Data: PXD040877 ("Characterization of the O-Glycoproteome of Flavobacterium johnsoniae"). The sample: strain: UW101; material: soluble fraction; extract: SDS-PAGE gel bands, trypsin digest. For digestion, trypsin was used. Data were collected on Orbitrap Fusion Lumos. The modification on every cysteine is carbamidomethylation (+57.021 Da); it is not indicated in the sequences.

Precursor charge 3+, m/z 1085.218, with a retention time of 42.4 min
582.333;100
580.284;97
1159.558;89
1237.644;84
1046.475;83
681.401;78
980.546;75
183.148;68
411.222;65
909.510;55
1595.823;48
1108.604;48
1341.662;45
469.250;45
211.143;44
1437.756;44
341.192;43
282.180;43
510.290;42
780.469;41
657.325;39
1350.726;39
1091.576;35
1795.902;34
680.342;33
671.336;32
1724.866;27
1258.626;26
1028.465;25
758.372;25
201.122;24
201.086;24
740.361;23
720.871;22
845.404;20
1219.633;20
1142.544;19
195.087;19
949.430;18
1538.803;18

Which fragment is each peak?
341.192 y3
469.250 y4
582.333 y5
681.401 y6
780.469 y7
909.510 y8
980.546 y9
1108.604 y10
1237.644 y11
1350.726 y12
1437.756 y13
1538.803 y14
1595.823 y15
1724.866 y16
1795.902 y17
211.143 b2
282.180 b3
411.222 b4
510.290 b5
657.325 b6
758.372 b7
845.404 b8
1046.475 b10
1159.558 b11
1258.626 b12
1091.576 y10-NH3
1219.633 y11-H2O
740.361 b7-H2O
1028.465 b10-H2O
1142.544 b11-NH3
1341.662 b13-H2O
183.148 a2
195.087 int(GH)
201.086 int(AE)
201.122 int(VT)

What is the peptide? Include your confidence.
{"PIAEVM(ox)TSSNLVTVAEGTSLEQAEVVLQGHK": "high"}

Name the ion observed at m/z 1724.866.
For m/z 1724.866, the assignment is y16: the last 16 residues (EGTSLEQAEVVLQGHK), charge 1+.